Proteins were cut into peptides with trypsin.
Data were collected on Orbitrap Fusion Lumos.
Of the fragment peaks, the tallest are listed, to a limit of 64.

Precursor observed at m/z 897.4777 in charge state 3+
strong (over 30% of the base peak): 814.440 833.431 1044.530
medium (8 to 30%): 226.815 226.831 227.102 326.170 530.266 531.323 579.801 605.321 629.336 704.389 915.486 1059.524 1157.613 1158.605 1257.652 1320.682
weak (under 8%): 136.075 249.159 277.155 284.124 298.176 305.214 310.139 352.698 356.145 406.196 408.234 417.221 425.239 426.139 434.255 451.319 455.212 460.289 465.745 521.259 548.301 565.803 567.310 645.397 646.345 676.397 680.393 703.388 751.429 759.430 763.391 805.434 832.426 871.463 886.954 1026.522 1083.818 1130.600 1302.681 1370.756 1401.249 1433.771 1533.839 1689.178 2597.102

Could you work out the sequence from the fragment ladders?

The precursor ion (m/z 897.4777, charge 3+) has a neutral mass of 2689.411 Da.

y series from the C-terminal end, starting value H2O + H+ (19.018):
y ion 460.289: +441.271 = a stretch of undetermined residues
y ion 531.323: +71.034 = A
y ion 646.345: +115.022 = D
y ion 814.440: +168.095 = maybe A + P; order not shown
y ion 915.486: +101.046 = T
y ion 1044.530: +129.044 = E
y ion 1157.613: +113.083 = L/I
y ion 1320.682: +163.069 = Y
y ion 1433.771: +113.089 = L/I
Delta mass, final y ion to intact peptide (MH+): 1256.65 = a stretch of undetermined residues

Start at 1.007 (a proton) and follow the b series from the N-terminus:
b1 434.255: +433.248 = E with the terminal +304.21
b2 548.301: +114.046 = N
b3 605.321: +57.020 = G
b4 704.389: +99.068 = V
b5 833.431: +129.042 = E
b7 1059.524: +226.093 = maybe E + P; order not shown
b8 1158.605: +99.081 = V
b10 1370.756: +212.151 = maybe L/I + V; order not shown

The complement of y 1433.771 lies 99.05 from b 1158.605: V

The steps fix (tmtpro)-ENGVE[gap 226.093]VVLYLET[gap 168.095]DA[gap 441.271], where a mass stands for residues that they leave open. L is written for L/I.

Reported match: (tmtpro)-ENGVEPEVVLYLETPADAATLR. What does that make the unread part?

- PE: calculated 226.095, observed 226.093
- PA: calculated 168.090, observed 168.095
- ATLR: calculated 441.270, observed 441.271
Peptide mass: 2689.414 Da (calculated).

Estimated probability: 0.99
Assigned peaks:
y4 460.29
y5 531.32
y6 646.35
y8 814.44
y9 915.49
y10 1044.53
y11 1157.61
y12 1320.68
y13 1433.77
b1 434.26
b2 548.30
b3 605.32
b4 704.39
b5 833.43
b7 1059.52
b8 1158.61
b9 1257.65
b10 1370.76
y10-H2O 1026.52
y12-H2O 1302.68
a4 676.40
a5 805.43
a8 1130.60
internal-EP 227.10
internal-LY-CO 249.16
internal-LY 277.16
internal-PAD 284.12
internal-VEP 326.17
internal-EPE 356.15
internal-YLE 406.20
internal-PEVV 425.24
internal-VEPE 455.21
Y immonium 136.08
intact tag 305.21